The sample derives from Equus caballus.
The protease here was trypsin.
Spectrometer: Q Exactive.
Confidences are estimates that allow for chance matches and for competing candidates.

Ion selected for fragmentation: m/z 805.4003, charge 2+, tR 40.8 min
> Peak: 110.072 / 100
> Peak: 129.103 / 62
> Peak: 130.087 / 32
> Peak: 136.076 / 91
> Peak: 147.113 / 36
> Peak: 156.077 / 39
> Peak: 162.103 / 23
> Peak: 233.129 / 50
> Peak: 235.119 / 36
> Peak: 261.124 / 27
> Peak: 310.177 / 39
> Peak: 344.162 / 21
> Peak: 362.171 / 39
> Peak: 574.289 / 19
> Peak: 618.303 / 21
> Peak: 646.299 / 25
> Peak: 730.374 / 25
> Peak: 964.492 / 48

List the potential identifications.
PYTFHPHGVTYYK
Certainty: 99%

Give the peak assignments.
y1 +K = 147.113 | y2 +Y = 310.177 | y4 +TY = 574.289 | y6 +GV = 730.374 | y8 +PH = 964.492 | b2 +PY = 261.124 | b3 +T = 362.171 | b5 +FH = 646.299 | y1-H2O = 129.103 | y1-NH3 = 130.087 | b3-H2O = 344.162 | a2 = 233.129 | a5 = 618.303 | int HP = 235.119 | imm H = 110.072 | imm Y = 136.076

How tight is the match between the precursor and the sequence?
The calculated m/z is 805.3935, so the error is +8.4 ppm.

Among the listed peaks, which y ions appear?
y1, y2, y4, y6 and y8.

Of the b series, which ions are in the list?
b2, b3 and b5.

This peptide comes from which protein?
Ceruloplasmin (CP, F6PQ46), residues 115 to 127.